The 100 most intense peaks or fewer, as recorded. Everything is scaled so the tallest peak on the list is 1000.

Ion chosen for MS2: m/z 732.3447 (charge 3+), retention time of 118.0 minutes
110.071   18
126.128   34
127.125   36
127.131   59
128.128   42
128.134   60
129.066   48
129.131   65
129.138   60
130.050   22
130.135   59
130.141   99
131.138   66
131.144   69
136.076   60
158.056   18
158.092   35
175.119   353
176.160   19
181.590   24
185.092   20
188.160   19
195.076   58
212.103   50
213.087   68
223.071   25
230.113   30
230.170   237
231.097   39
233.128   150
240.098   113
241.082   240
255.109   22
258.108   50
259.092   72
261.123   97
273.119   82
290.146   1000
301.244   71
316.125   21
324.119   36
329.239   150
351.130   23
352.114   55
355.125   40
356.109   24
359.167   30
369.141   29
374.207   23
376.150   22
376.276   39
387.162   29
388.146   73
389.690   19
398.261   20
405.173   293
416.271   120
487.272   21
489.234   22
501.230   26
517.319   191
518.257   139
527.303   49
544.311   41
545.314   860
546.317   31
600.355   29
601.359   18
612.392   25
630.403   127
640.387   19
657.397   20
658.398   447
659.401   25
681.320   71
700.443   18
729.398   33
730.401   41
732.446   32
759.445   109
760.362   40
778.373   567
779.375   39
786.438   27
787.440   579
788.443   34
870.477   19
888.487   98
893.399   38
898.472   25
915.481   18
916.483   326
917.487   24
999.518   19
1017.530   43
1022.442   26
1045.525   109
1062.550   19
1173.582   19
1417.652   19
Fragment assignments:
y_1 +R: 175.119
y_2 +D: 290.146
y_3 +N[Deamidated]: 405.173
y_4 +L: 518.257
y_5 +Y: 681.320
y_6 +P: 778.373
y_6 2+: 389.690
y_7 +D: 893.399
y_8 +E: 1022.442
b_1 +[TMT6plex]-V: 329.239
b_2 +S: 416.271
b_3 +E: 545.314
b_4 +I: 658.398
b_5 +E: 787.440
b_6 +E: 916.483
b_7 +E: 1045.525
b_8 +Q: 1173.582
b_10 +ED: 1417.652
y_1-NH3: 158.092
y_2-NH3: 273.119
y_3-H2O: 387.162
y_3-NH3: 388.146
y_4-NH3: 501.230
y_6-H2O: 760.362
b_2-H2O: 398.261
b_3-H2O: 527.303
b_4-H2O: 640.387
b_6-H2O: 898.472
a_1: 301.244
a_3: 517.319
a_4: 630.403
a_5: 759.445
a_6: 888.487
a_7: 1017.530
internal DP-CO: 185.092
internal DP: 213.087
internal EQ-CO: 230.113
internal EE-CO: 231.097
internal PY-CO: 233.128
internal EQ-H2O: 240.098
internal EE-H2O: 241.082
internal EQ: 258.108
internal EE: 259.092
internal PY: 261.123
internal PYL: 374.207
internal DPY: 376.150
internal DPYL: 489.234
Imm-Y: 136.076
cleaved tag: 230.170
reporter ion: 126.128
reporter ion: 127.125
reporter ion: 127.131
reporter ion: 128.128
reporter ion: 128.134
reporter ion: 129.131
reporter ion: 129.138
reporter ion: 130.135
reporter ion: 130.141
reporter ion: 131.138
reporter ion: 131.144
b_3 isotope: 546.317
b_4 isotope: 659.401
y_6 isotope: 779.375
b_5 isotope: 788.443
b_6 isotope: 917.487
Candidate sequences:
- [TMT6plex]-VSEIEEEQEDPYLN[Deamidated]DR - 99%
Elemental formula: C90[13C]4H144N21[15N]O38
Monoisotopic mass: 2194.0116 Da
Share of listed intensity explained: 89%
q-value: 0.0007
Neutral mass: 2194.012 Da
Stretches of unproven order: none

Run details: The sample comes from Sus scrofa domesticus. Sample conditions: material: lung tissue; tmt mix: control and hydrogen sulfide inhalation lung samples; fraction: fraction 4. Digestion was done with trypsin. Data were collected with HCD fragmentation on Orbitrap Fusion Lumos.